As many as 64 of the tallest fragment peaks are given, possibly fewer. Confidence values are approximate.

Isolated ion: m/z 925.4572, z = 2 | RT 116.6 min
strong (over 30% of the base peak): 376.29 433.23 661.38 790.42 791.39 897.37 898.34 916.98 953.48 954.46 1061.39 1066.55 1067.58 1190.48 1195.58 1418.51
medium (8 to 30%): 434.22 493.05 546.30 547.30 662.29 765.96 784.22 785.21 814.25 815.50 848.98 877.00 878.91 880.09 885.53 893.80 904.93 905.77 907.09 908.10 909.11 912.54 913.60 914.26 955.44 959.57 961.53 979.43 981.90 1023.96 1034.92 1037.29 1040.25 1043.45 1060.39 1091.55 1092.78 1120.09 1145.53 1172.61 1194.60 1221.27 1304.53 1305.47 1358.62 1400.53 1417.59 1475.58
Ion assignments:
ion	m/z
y1 +K[TMT6plex]	376.29
y2 +G	433.23
y3 +I	546.30
y4 +D	661.38
y5 +E	790.42
y6 +Y	953.48
y7 +L	1066.55
y8 +Q	1194.60
b4	493.05
b6 +YQ	784.22
b7 +L	897.37
b8 +Y	1060.39
b10 +ED	1304.53
b11 +I	1417.59
b8-NH3	1043.45
b11-NH3	1400.53
y2+i	434.22
y4+i	662.29
Top hit: FTDEYQLYEDIGK[TMT6plex]
Confidence: 99%
Runners-up: none in contention
Molecular formula: C82[13C]4H125N16[15N]O28; Precursor mass error: +0.8 ppm; Bond coverage: 9 of 12; Protein's organism: Homo sapiens; Order not fixed by the main ion series: F1-E4

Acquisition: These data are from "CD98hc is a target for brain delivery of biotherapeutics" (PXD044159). Material from Homo sapiens was analysed. Proteins were proteolysed with trypsin. Data were collected with CID fragmentation on Orbitrap Fusion. Expect fragment mass errors of up to 0.5 m/z.